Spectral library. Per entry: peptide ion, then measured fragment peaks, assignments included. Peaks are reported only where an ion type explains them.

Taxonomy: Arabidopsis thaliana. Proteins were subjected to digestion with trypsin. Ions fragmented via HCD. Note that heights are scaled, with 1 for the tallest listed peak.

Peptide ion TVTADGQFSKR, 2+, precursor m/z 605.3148
120.081/0.091 immonium F
145.060/0.029 internal-DG-CO
145.098/0.084 internal-TA-CO
173.056/0.034 internal-DG
173.092/0.073 internal-TA
173.129/1.000 a2
175.119/0.438 y1
183.112/0.052 b2-H2O
201.125/0.327 b2
302.170/0.053 b3
419.212/0.070 y7²⁺
505.258/0.064 y9²⁺
537.321/0.050 y4
722.398/0.332 y6
837.426/0.103 y7
1009.507/0.250 y9
Confidence: confident

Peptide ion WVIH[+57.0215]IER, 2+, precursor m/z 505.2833
110.072/0.331 immonium H
112.087/0.136 immonium R-NH3
158.092/0.136 y1-NH3
159.091/0.699 immonium W
175.119/0.892 y1
258.160/0.832 a2
280.177/0.177 internal-IH[+57.0215]-CO
286.155/0.237 b2
304.159/0.069 y2
306.167/0.666 y4²⁺
308.171/0.613 internal-IH[+57.0215]
362.708/0.478 y5²⁺
407.240/0.149 internal-VIH[+57.0215]
412.241/0.240 y6²⁺
417.245/0.358 y3
421.256/0.056 internal-IH[+57.0215]I
496.768/0.504 p-NH3²⁺
550.300/0.143 internal-IH[+57.0215]IE
593.316/0.060 b4
594.304/0.151 y4-NH3
611.326/0.624 y4
707.388/0.054 y5-NH3
724.408/1.000 y5
823.481/0.323 y6
Confidence: probable